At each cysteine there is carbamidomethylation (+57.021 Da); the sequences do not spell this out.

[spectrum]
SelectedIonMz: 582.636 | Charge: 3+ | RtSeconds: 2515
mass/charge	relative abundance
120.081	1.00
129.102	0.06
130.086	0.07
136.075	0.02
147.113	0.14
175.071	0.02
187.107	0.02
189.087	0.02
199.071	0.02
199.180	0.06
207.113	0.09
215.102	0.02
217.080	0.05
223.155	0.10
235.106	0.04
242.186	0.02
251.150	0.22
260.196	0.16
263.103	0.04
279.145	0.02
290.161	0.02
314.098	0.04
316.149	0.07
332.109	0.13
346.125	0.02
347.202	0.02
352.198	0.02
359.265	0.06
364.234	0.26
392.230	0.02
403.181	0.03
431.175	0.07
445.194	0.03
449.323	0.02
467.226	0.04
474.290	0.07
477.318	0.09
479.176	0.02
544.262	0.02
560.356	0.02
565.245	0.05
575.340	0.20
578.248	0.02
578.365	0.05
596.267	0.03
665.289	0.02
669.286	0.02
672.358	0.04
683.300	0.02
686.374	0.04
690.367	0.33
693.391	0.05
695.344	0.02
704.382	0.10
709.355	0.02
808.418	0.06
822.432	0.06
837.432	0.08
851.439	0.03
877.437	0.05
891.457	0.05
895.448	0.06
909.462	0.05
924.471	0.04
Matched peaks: no ion series assigned
Interpretation: no reliable match
Observed mass: 1744.886 Da

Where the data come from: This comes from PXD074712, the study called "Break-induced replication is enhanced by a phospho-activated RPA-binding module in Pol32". Species listed for the study: Escherichia coli and Saccharomyces cerevisiae. Experimental condition: material: recombinant Trx-Pol32 RBM (aa 248-264) fusion protein expressed in E. coli; treatment: in vitro kinase reaction with TAP-tagged Rim11. The enzyme used for digestion was trypsin. Mass spectrometer: Orbitrap Exploris 480. Fragmentation method: HCD.